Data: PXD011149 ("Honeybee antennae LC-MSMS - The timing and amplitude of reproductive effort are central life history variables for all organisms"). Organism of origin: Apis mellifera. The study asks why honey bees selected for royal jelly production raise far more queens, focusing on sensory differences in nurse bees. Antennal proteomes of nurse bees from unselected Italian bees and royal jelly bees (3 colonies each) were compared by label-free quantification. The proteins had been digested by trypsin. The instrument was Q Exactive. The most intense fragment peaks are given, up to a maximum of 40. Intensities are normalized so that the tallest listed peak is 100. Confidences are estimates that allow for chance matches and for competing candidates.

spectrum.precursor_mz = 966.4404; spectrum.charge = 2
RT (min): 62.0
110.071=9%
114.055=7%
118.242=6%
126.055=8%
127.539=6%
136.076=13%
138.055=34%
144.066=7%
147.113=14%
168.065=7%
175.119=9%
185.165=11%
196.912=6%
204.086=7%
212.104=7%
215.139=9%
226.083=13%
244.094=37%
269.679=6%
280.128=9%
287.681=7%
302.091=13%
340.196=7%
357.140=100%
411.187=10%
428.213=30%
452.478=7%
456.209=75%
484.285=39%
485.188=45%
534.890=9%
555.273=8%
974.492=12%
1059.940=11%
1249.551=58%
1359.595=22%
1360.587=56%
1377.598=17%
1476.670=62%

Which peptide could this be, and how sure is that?
1. [Acetyl]-AENVVQC[Carbamidomethyl]DDEFVHSIK	high

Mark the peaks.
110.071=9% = imm. H
114.055=7% = b1
118.242=6% = n/a
126.055=8% = n/a
127.539=6% = n/a
136.076=13% = n/a
138.055=34% = n/a
144.066=7% = n/a
147.113=14% = y1
168.065=7% = n/a
175.119=9% = n/a
185.165=11% = n/a
196.912=6% = n/a
204.086=7% = n/a
212.104=7% = n/a
215.139=9% = n/a
226.083=13% = internal EN-H2O
244.094=37% = internal EN
269.679=6% = n/a
280.128=9% = n/a
287.681=7% = n/a
302.091=13% = n/a
340.196=7% = n/a
357.140=100% = b3
411.187=10% = n/a
428.213=30% = a4
452.478=7% = n/a
456.209=75% = b4
484.285=39% = y4
485.188=45% = n/a
534.890=9% = n/a
555.273=8% = b5
974.492=12% = y8
1059.940=11% = n/a
1249.551=58% = y10
1359.595=22% = y11-H2O
1360.587=56% = y11-NH3
1377.598=17% = y11
1476.670=62% = y12

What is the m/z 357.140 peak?
That's b3 at m/z 357.140, in other words the first 3 residues (AEN), charge 1+.

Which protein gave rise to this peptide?
Ubiquitin carboxyl-terminal hydrolase MINDY (LOC412828, A0A7M7R8S6), residues 2 to 17.